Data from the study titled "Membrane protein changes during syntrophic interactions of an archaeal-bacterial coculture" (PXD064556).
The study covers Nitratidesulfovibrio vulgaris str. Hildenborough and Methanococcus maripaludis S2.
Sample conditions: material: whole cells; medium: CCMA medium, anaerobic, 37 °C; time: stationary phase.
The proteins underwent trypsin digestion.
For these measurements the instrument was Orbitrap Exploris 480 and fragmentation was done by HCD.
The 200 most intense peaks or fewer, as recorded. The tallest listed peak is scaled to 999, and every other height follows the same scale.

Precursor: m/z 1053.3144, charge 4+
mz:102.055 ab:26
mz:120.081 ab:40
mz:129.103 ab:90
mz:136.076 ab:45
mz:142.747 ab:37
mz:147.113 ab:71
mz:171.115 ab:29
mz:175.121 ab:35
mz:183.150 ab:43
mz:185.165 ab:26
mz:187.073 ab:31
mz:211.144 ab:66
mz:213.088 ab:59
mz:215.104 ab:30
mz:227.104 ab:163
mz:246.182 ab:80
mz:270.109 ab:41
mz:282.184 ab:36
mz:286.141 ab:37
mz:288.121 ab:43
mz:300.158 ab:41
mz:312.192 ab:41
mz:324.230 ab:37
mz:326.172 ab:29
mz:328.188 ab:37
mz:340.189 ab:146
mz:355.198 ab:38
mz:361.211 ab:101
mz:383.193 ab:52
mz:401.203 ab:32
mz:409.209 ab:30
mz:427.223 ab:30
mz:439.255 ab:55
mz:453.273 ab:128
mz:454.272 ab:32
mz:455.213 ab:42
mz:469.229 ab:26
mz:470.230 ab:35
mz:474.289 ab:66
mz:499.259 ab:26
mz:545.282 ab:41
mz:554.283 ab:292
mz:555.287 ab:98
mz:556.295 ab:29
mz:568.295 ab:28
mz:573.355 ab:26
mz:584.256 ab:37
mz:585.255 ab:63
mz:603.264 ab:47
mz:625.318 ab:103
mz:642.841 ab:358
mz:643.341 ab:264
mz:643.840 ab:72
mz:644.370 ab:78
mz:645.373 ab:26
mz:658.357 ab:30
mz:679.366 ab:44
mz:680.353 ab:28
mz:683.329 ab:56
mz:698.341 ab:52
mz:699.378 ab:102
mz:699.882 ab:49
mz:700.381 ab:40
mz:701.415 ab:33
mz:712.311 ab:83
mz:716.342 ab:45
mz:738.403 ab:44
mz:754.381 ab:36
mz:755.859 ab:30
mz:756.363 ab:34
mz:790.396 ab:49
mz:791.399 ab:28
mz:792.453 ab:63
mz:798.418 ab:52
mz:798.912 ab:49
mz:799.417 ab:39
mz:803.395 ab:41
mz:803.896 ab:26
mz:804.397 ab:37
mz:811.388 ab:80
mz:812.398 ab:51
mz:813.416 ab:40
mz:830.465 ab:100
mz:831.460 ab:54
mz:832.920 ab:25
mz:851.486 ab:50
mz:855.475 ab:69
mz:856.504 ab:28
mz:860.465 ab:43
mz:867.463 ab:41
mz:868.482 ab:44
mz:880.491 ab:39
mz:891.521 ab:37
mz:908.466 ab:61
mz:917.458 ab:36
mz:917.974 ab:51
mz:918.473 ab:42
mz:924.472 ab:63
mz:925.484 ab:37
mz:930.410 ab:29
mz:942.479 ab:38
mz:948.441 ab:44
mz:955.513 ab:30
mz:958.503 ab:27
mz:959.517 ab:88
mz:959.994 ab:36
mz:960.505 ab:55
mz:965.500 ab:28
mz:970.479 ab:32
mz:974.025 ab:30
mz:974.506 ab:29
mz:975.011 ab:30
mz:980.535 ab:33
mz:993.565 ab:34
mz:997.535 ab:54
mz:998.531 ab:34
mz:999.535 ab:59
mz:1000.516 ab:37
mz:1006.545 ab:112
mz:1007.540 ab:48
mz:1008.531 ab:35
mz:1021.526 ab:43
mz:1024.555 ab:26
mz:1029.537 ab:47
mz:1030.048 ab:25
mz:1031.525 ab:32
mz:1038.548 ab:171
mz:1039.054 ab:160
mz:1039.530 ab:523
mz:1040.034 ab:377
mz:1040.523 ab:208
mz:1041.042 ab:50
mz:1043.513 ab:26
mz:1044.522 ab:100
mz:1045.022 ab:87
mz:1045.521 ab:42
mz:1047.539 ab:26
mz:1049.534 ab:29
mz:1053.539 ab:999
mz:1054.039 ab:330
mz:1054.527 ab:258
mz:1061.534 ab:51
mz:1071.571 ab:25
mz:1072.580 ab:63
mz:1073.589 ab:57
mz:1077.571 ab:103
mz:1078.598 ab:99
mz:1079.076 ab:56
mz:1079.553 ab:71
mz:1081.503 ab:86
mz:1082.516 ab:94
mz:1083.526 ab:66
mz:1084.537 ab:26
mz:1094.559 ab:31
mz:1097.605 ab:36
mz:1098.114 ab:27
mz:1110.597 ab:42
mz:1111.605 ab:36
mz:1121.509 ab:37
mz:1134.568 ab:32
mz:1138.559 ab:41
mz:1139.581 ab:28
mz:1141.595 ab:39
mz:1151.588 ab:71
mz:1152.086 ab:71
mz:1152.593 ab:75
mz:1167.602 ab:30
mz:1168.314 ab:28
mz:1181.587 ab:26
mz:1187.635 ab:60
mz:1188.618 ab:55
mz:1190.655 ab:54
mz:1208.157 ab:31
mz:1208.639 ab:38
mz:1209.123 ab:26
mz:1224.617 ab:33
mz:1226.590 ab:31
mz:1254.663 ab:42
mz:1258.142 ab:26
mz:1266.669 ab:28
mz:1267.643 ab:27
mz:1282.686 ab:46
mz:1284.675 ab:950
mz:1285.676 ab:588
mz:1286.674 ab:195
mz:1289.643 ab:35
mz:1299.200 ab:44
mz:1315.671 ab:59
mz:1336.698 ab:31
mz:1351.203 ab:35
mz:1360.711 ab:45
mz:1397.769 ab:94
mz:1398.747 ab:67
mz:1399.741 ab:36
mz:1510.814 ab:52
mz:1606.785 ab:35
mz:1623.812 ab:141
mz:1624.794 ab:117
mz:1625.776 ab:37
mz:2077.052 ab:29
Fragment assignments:
y11: 1284.675
y11 iso1: 1285.676
y11(2+): 642.841
int(PEIVD): 554.283
y11(2+) iso1: 643.341
y11 iso2: 1286.674
b19(2+): 1038.548
b19(2+) iso1: 1039.054
int(LEP): 340.189
b15: 1623.812
int(PLLE): 453.273
int(PEIVDA): 625.318
y12(2+): 699.378
y3: 361.211
y7: 830.465
int(PEIVD) iso1: 555.287
y12: 1397.769
y1-H2O: 129.103
y8: 959.517
y2: 246.182
b21(2+) iso2: 1152.593
y11(2+) iso2: 643.840
b21(2+) iso1: 1152.086
b21(2+): 1151.588
y1: 147.113
b26-NH3(2+): 1398.747
y4: 474.289
y9: 1072.580
b6-H2O: 585.255
b17-H2O(2+): 908.466
y10: 1187.635
y9 iso1: 1073.589
int(PEIV): 439.255
y13: 1510.814
b4-H2O: 383.193
b7-H2O: 698.341
b10-H2O: 1061.534
y12(2+) iso1: 699.882
b6: 603.264
b19-H2O(2+): 1029.537
immonium Y: 136.076
b7: 716.342
b9-H2O: 948.441
int(PLLEPE): 679.366
b3: 288.121
int(PDLE): 455.213
b3-H2O: 270.109
int(DAL): 300.158
b15-H2O(2+): 803.395
y12(2+) iso2: 700.381
y8-NH3: 942.479
int(VDA): 286.141
b15-H2O(2+) iso2: 804.397
int(LPL): 324.230
int(IVD): 328.188
int(PDLEE): 584.256
b17(2+): 917.458
b5-H2O: 470.230
b15-NH3: 1606.785
b14(2+) iso1: 756.363
y6: 701.415
b4: 401.203
int(PLLE) iso1: 454.272
b2: 187.073
b18(2+): 974.025
b14(2+): 755.859
int(PEIVD) iso2: 556.295
int(LPD): 326.172
y11-H2O: 1266.669
b18-NH3(2+): 965.500
y11-NH3: 1267.643
b15-H2O(2+) iso1: 803.896
y5: 573.355
a1: 102.055
int(LEPE): 469.229
b19-H2O(2+) iso1: 1030.048
Proposed peptide: EGTISDISYIMDKGLPLLEPEIVDALLPDLEEQVLDVK [highly likely, 90%]
PTMs: none | Elemental formula: C189H309N41O64S | Calculated mass: 4209.1906 Da | Matched intensity: 45% | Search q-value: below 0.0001 | Organism: Methanococcus maripaludis | Residues the ladder does not order: E1-G2, S5-D6, S8-G14, P16-L17, P20-E21, I22-A25